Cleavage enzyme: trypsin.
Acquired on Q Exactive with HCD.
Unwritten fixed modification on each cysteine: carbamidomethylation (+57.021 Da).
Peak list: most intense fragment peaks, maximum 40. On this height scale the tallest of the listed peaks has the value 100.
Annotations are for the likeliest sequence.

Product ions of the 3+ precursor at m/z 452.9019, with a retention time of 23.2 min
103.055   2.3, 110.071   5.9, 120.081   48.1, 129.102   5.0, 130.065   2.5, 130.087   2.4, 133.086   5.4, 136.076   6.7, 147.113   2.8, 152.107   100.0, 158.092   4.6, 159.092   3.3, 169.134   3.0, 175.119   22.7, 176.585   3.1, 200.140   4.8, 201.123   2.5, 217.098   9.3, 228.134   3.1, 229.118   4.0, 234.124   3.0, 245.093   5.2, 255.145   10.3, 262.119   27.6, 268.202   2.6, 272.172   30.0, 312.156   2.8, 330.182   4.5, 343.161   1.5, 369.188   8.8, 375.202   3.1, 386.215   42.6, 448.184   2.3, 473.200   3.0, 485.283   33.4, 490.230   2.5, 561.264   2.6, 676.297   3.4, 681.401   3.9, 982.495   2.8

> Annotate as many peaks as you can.
175.119 is y1 +R | 272.172 is y2 +P | 386.215 is y3 +N | 485.283 is y4 +V | 681.401 is y5 +K(+68.03) | 982.495 is y8 +DAD | 262.119 is b2 +FN | 375.202 is b3 +I | 490.230 is b4 +D | 561.264 is b5 +A | 676.297 is b6 +D | 158.092 is y1-NH3 | 255.145 is y2-NH3 | 369.188 is y3-NH3 | 245.093 is b2-NH3 | 473.200 is b4-NH3 | 234.124 is a2 | 200.140 is int NI-CO | 201.123 is int ID-CO | 228.134 is int NI | 229.118 is int ID | 312.156 is int DK(+68.03) | 343.161 is int NID | 120.081 is imm F

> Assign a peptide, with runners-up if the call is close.
  FNIDADK(+68.03)VNPR: confident, 99%